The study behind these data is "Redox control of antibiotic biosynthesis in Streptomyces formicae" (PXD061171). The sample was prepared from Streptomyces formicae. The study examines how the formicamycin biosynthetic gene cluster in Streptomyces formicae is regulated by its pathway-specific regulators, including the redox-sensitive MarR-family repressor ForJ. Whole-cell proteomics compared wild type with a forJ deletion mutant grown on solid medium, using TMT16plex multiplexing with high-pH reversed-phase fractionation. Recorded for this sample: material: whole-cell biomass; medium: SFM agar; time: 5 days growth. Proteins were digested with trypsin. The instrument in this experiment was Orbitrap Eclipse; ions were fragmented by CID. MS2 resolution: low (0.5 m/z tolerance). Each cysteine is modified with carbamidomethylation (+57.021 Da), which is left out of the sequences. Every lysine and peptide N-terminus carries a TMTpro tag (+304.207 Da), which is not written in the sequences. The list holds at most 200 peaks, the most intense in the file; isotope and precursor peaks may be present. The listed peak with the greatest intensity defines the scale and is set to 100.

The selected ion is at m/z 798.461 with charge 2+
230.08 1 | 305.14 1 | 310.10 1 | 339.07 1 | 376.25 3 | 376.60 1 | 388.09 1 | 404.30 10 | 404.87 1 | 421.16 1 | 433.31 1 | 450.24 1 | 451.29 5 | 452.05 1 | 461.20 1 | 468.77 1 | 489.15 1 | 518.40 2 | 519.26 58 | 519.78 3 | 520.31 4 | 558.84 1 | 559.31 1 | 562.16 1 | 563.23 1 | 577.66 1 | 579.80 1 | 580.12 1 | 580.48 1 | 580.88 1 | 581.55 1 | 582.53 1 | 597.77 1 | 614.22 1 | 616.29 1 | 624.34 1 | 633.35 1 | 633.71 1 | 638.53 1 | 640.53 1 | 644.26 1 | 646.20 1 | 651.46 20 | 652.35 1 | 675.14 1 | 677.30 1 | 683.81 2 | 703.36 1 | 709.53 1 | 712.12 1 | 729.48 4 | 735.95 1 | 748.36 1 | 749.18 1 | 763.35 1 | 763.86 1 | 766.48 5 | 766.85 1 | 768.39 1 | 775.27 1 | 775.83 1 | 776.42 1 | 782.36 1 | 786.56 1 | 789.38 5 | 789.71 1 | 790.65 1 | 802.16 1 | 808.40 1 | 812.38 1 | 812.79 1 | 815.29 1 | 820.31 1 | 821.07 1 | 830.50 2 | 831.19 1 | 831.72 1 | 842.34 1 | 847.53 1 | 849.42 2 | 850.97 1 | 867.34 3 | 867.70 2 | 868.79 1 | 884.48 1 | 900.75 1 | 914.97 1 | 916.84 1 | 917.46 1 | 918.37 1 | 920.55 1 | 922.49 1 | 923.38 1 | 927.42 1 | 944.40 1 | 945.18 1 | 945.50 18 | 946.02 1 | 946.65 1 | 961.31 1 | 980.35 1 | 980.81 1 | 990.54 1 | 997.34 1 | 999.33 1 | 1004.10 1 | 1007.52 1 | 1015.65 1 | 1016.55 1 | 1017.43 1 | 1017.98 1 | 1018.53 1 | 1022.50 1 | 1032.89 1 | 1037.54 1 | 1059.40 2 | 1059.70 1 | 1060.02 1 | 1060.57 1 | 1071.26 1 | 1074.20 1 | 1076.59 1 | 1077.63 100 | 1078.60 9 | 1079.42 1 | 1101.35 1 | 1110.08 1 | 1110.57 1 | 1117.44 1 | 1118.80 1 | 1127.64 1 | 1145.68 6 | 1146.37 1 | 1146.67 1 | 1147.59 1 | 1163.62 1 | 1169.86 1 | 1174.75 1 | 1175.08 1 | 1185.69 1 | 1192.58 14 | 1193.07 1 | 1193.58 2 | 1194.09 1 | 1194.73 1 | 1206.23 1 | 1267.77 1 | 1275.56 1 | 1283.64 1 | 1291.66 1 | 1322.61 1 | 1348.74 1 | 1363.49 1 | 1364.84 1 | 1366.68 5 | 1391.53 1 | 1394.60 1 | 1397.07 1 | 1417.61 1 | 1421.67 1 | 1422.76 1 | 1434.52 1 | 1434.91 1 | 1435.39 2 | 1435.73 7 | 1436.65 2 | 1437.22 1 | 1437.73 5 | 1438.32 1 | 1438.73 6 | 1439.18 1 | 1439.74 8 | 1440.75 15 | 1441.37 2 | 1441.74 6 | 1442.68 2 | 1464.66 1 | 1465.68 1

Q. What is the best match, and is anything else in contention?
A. {"VDPLTDAEK": "firm"}

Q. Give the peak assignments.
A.
* 376.25 = a(1)
* 404.30 = b(1)
* 451.29 = y(1)
* 519.26 = b(2)
* 651.46 = y(3)
* 652.35 = y(3) iso1
* 729.48 = b(4)
* 766.48 = y(4)
* 789.38 = parent-H2O++
* 945.50 = b(6)
* 1077.63 = y(7)
* 1078.60 = y(7) iso1
* 1145.68 = b(8)
* 1192.58 = y(8)

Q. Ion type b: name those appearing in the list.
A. b1, b2, b4, b6 and b8.